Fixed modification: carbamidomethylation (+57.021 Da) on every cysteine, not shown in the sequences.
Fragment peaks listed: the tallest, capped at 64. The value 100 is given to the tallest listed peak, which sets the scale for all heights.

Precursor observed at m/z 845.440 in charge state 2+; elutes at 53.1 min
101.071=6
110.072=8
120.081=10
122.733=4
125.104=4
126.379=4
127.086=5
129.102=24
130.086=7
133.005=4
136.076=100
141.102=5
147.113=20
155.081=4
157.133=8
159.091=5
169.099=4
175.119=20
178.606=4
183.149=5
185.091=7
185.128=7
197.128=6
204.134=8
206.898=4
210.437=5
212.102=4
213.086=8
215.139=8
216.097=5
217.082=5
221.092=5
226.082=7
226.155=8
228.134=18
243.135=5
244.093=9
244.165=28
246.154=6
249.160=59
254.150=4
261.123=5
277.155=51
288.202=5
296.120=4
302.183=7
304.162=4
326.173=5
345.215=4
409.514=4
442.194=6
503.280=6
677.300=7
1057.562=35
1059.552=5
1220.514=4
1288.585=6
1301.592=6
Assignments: 147.113 is y1 +K, 244.165 is y2 +P, 503.280 is y5 +TSA, 277.155 is b2 +YL, 129.102 is y1-H2O, 130.086 is y1-NH3, 226.155 is y2-H2O, 249.160 is a2, 185.091 is PS internal, 197.128 is LT-H2O internal, 215.139 is LT internal, 216.097 is NE-CO internal, 217.082 is SE internal, 226.082 is NE-H2O internal, 228.134 is LN internal, 244.093 is NE internal, 442.194 is PSEQ internal, 101.071 is imm(Q), 136.076 is imm(Y)
Top candidate: YLLNEPSEQLTSAPK, 0.90
Modified residues: none
Chemical formula: C75H120N18O26
Calculated monoisotopic mass: 1688.8621 Da
Matched intensity: 60%
Bond coverage: 4 of 14

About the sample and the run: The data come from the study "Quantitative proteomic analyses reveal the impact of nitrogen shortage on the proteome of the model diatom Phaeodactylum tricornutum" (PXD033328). The biological material was derived from Phaeodactylum tricornutum. Cleaved with trypsin. Spectra were acquired by HCD fragmentation; the instrument was Q Exactive HF.